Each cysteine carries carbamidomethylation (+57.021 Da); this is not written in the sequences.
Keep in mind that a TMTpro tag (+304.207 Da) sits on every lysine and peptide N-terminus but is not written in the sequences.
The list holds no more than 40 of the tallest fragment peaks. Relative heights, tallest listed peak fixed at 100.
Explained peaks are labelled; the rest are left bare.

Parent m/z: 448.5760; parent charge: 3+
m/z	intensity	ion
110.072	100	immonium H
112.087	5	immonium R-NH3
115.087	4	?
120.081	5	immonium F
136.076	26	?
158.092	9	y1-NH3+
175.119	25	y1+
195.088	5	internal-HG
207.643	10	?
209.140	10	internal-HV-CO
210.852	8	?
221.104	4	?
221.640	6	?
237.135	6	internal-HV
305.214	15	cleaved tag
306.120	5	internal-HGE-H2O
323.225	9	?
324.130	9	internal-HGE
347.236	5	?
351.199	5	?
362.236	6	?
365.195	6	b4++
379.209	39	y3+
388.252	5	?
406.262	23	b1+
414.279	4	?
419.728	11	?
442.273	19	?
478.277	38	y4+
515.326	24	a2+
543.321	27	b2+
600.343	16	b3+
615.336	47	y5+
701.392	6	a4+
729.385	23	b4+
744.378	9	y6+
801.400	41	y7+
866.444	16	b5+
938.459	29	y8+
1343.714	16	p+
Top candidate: THGEHVGFR (99%)
Mods: only the fixed ones
Elemental formula: C53[13C]7H91N17[15N]2O16
Share of listed intensity explained: 82%
Bond coverage: 7 of 8
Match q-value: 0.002
Protein match: KDEL motif-containing protein 1 isoform X1 (KDELC1, A0A9F5IGE1)
Protein's organism: Python bivittatus
Neutral mass: 1342.706 Da

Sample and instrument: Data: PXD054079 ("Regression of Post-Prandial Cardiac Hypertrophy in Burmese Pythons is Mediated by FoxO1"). The sample derives from Python bivittatus. Sample details: material: heart ventricle tissue; mixed: pooled feeding timepoints (TMT multiplex). The enzyme used for digestion was trypsin. The instrument was Q Exactive HF-X. Fragment m/z values are singly charged equivalents where a charge could be assigned, and as recorded otherwise.